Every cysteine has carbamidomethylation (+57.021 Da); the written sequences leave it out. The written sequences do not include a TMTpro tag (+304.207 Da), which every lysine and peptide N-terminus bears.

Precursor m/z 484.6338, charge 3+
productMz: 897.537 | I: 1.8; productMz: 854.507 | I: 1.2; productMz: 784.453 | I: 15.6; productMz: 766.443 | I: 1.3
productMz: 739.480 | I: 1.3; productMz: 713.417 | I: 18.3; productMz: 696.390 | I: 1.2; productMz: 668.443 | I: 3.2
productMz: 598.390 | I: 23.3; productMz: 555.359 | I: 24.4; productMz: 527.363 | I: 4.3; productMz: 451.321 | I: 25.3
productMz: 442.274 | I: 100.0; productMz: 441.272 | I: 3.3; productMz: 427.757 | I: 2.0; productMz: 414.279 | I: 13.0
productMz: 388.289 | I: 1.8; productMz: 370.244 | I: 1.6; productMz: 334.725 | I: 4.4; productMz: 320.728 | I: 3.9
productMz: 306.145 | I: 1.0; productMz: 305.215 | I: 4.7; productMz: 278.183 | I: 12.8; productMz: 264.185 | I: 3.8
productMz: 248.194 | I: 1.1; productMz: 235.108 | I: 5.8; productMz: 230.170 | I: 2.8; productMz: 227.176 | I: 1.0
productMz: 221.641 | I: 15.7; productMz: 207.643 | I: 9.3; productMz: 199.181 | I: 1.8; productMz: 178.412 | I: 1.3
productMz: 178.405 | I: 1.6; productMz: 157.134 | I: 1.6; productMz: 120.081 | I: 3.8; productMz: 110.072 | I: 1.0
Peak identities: imm. H 110.072, imm. F 120.081, internal IL-CO 199.181, b1 2+ 221.641, internal IL 227.176, b2 2+ 278.183, tag ion 305.215, b3 2+ 334.725, b4 2+ 370.244, a1 414.279, b5 2+ 427.757, b1 442.274, y1 451.321, a2 527.363, b2 555.359, y2 598.390, b3 668.443, y3-NH3 696.390, y3 713.417, b4 739.480, y4-H2O 766.443, y4 784.453, b5 854.507, y5 897.537
Candidates: {"HILAN[+0.9840]FK": "99%"}
Error: +0.2 ppm; Cleavages seen: 6 of 6; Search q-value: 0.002; Measured neutral mass: 1450.880 Da; Residues the ladder does not order: none

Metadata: The sample was taken from Homo sapiens. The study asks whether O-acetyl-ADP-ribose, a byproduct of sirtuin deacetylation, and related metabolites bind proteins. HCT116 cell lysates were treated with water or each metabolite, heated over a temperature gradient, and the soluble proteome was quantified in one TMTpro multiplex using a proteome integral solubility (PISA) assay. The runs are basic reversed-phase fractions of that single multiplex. HCT116 NP-40 lysates treated 30 min with 1 mM metabolite or water, heated 48-58 °C, soluble fraction pooled, SP3 trypsin/LysC digestion, TMTpro labelling, basic RP fractionation (12 fractions), nanoLC-MS/MS on Orbitrap Fusion Lumos, HCD MS2. Sample conditions: strain: HCT116; material: cell lysate; extract: soluble fraction after 48-58 °C heat gradient; multiplexed treatments: water control, O-acetyl-ADP-ribose, ADP-ribose, nicotinamide, NAD, AMP (1 mM each). Digestion enzyme: trypsin. Which instrument and fragmentation? Orbitrap Fusion Lumos and HCD.